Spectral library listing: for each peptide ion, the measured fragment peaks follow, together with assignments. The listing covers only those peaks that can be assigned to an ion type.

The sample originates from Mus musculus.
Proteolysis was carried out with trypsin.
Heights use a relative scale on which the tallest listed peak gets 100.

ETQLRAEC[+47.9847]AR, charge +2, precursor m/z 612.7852
101.0713;7 immonium Q / 102.0551;4 a1 / 112.0867;2 immonium R-NH3
158.0931;4 y1-NH3 / 175.1189;100 y1 / 203.1016;2 a2
213.0858;3 b2-H2O / 229.1286;2 y2-NH3 / 246.1558;66 y2
341.1465;4 b3-H2O / 359.1541;3 b3 / 397.1492;7 y3
508.1846;4 y4-H2O / 610.3315;5 b5-H2O / 628.3383;10 b5
671.3852;4 a6 / 681.3655;2 b6-H2O / 699.3822;4 b6
753.3268;11 y6 / 800.4186;4 a7 / 810.4105;8 b7-H2O
828.4223;13 b7 / 866.4118;9 y7 / 994.4683;5 y8
Probability: 90%

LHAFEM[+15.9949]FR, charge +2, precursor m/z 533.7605
102.0552;6 immonium E / 110.0715;51 immonium H / 120.0809;33 immonium F
158.0920;5 y1-NH3 / 175.1190;20 y1 / 223.1558;19 a2
251.1499;70 b2 / 305.1608;4 y2-NH3 / 322.1866;17 b3
405.2234;6 y3-CH4SO / 445.2189;25 y7-CH4SO 2+ / 477.2184;32 y7 2+
501.7613;3 parent-CH4SO 2+ / 598.2645;5 y4 / 681.3345;21 y5-CH4SO
745.3328;20 b6 / 752.3719;100 y6-CH4SO / 816.3683;48 y6
889.4301;3 y7-CH4SO
Probability: 99%

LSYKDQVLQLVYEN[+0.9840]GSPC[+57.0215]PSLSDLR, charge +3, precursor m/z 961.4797
101.0708;17 immonium Q / 136.0757;59 immonium Y / 173.1270;12 a2
175.1184;13 y1 / 201.1222;16 b2 / 288.2024;56 y2
341.2184;13 internal QVL / 490.2563;19 y4 / 538.2948;35 b9 2+
594.8303;22 b10 2+ / 787.4312;71 y7 / 834.4410;32 b7
947.5094;31 b8 / 1044.5150;100 y9 / 1075.5710;32 b9
1131.5341;19 y10 / 1287.7219;14 b11 / 1303.5922;45 y12
1432.6288;30 y13 / 1595.7019;28 y14
Probability: 95%

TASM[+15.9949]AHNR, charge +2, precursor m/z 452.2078
110.0715;14 immonium H / 145.0970;100 a2 / 158.0924;2 y1-NH3
159.0754;4 internal AS / 173.0920;52 b2 / 175.1188;22 y1
209.1024;3 internal AH / 217.0627;3 internal SM[+15.9949]-H2O / 235.0739;6 internal SM[+15.9949]
242.1133;10 b3-H2O / 249.1309;6 y4 2+ / 260.1234;7 b3
272.1344;4 y2-NH3 / 289.1612;22 y2 / 290.6506;10 y5-CH4SO 2+
306.1110;3 internal ASM[+15.9949] / 322.6495;13 y5 2+ / 334.1664;43 y6-CH4SO 2+
357.1591;9 y6-H2O 2+ / 357.6563;3 y6-NH3 2+ / 366.1658;56 y6 2+
369.6852;15 y7-CH4SO 2+ / 389.1484;4 b4-H2O / 392.6782;5 y7-H2O 2+
401.6842;19 y7 2+ / 409.1956;4 y3-NH3 / 420.2086;23 parent-CH4SO 2+
426.2198;36 y3 / 443.2007;5 parent-H2O 2+ / 497.2574;58 y4
580.2952;22 y5-CH4SO / 644.2926;13 y5 / 667.3254;79 y6-CH4SO
714.2981;4 y6-NH3 / 731.3241;48 y6 / 738.3657;7 y7-CH4SO
802.3608;5 y7
Probability: 99%

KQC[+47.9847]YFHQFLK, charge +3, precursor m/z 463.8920
101.0714;10 immonium Q / 101.1078;4 a1 / 110.0715;80 immonium H
120.0809;60 b2-H2O 2+ / 129.1023;100 y1-H2O / 130.0863;38 y1-NH3
136.0756;33 immonium Y / 147.1127;50 y1 / 239.1502;17 b2-H2O
240.1331;17 b2-NH3 / 257.1621;29 b2 / 260.1967;14 y2
266.1231;10 internal HQ / 285.1342;20 internal FH / 336.6945;43 y5 2+
389.2158;4 internal QFL / 391.1269;5 b3-NH3 / 401.7150;6 y6-NH3 2+
407.2657;13 y3 / 408.1544;10 b3 / 410.2289;47 y6 2+
413.1918;20 internal FHQ / 448.1960;4 internal YFH / 491.7602;28 y7 2+
517.3121;7 y4-H2O / 518.2997;10 y4-NH3 / 526.2759;10 internal HQFL
535.3239;19 y4 / 560.2610;6 internal FHQF / 571.2147;6 b4
576.2565;5 internal YFHQ / 672.3831;29 y5 / 819.4440;5 y6
Probability: 90%